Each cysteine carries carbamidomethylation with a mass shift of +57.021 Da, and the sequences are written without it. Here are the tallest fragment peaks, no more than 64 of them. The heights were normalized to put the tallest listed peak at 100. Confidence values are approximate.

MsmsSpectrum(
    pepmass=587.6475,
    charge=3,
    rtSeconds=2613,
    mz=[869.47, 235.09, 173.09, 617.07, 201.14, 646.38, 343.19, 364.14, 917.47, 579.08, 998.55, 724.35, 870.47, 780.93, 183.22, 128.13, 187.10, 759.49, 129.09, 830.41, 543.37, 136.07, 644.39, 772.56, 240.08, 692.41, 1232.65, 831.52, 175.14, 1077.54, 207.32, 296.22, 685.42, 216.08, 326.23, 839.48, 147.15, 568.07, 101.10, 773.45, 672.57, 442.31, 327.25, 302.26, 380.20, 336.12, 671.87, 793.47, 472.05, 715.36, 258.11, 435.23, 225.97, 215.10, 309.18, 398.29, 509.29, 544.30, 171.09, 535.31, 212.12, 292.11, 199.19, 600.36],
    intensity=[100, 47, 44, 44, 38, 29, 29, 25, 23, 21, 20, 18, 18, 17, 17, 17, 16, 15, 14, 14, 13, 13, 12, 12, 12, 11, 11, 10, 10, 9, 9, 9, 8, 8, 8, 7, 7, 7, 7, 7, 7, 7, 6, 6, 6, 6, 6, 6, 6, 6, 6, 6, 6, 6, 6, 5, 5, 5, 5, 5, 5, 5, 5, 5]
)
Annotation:
m/z 173.09: a2+
m/z 175.14: y1+
m/z 183.22: b2-H2O+
m/z 201.14: b2+
m/z 296.22: b3-H2O+
m/z 326.23: y3-NH3+
m/z 343.19: y3+
m/z 435.23: y9++
m/z 442.31: y4+
m/z 543.37: y5+
m/z 544.30: y5+ 13C
m/z 617.07: y12++
m/z 644.39: y6+
m/z 671.87: y13-H2O++
m/z 724.35: y14++
m/z 772.56: y8+ or y15-NH3++
m/z 780.93: y15++
m/z 869.47: y9+
m/z 870.47: y9+ 13C
m/z 998.55: y10+
m/z 1232.65: y12+
Proposed sequence: VTLSQPHEPGATTVPAR, probability 0.99
Mods: none
Elemental formula: C76H125N23O25
Explained intensity: 50%
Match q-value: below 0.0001
Order not shown by the fragments: V1-T2, S4-Q5, P6-H7, P9-A11, P15-A16

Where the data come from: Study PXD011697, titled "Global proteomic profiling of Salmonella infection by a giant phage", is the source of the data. Source species: Salmonella phage SPN3US. Experimental condition: material: cells; medium: M9CA medium with glucose. Peptides were produced with trypsin as the protease. Note that the instrument was Orbitrap Fusion Lumos. Fragment tolerance: 0.5 m/z.